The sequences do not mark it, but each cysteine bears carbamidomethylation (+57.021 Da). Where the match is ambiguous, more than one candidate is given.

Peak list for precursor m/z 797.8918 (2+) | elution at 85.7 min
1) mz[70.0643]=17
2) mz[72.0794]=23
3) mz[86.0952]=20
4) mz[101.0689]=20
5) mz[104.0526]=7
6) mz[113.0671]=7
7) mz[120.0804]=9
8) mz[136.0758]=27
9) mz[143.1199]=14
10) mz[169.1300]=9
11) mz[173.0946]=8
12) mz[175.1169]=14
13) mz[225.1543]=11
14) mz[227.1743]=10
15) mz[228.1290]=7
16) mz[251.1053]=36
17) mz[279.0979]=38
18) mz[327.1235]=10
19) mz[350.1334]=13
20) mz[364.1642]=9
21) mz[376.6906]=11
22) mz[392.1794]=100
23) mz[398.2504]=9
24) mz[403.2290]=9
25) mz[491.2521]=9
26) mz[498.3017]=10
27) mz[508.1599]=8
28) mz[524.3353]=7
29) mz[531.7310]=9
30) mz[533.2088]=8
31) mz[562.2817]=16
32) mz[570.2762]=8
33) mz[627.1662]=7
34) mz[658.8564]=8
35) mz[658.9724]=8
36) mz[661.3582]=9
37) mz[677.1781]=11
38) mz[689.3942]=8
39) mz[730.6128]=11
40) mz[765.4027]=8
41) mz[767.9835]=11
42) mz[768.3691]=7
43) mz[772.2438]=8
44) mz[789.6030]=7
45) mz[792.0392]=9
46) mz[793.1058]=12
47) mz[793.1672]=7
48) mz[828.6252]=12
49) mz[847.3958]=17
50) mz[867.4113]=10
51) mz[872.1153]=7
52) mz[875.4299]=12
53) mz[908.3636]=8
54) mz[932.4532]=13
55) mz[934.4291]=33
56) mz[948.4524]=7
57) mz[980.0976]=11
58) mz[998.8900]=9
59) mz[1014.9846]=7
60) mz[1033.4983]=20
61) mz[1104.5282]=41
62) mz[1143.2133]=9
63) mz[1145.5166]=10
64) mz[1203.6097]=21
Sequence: DYLVAVSEWEIDR, probability 0.99
PTMs: none
Formula: C72H107N17O24
Calculated monoisotopic mass: 1593.7675 Da
Precursor error: +1.0 ppm
Explained intensity: 50%
Bond coverage: 8 of 12
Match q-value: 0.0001
Source protein: Glutamine synthetase 3 (glnA3, I3R176)
Residues: 439-451
Neutral mass: 1593.769 Da
Labelled peaks: immonium V at 72.0794 | immonium L/I at 86.0952 | immonium Y at 136.0758 | y(1) at 175.1169 | a(2) at 251.1053 | b(2) at 279.0979 | b(3) at 392.1794 | y(3) at 403.2290 | b(4) at 491.2521 | b(5) at 562.2817 | y(11)(2+) at 658.8564 | b(6) at 661.3582 | y(6) at 847.3958 | y(7) at 934.4291 | y(8) at 1033.4983 | y(9) at 1104.5282 | y(10) at 1203.6097

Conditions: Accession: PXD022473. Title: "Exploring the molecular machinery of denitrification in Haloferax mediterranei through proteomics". This sample is of Haloferax mediterranei ATCC 33500 origin. Membrane pellet solubilised with Triton X-100, enriched by DEAE-Sepharose then Q-Sepharose; TCA precipitation, reduction, alkylation, trypsin in-solution digestion, C18 desalting; Agilent 1290 LC with AdvanceBio peptide mapping column, 6550 QTOF, positive ESI, Auto MS/MS top 20. Digestion of the proteins employed trypsin. Peptide fragmentation: CID.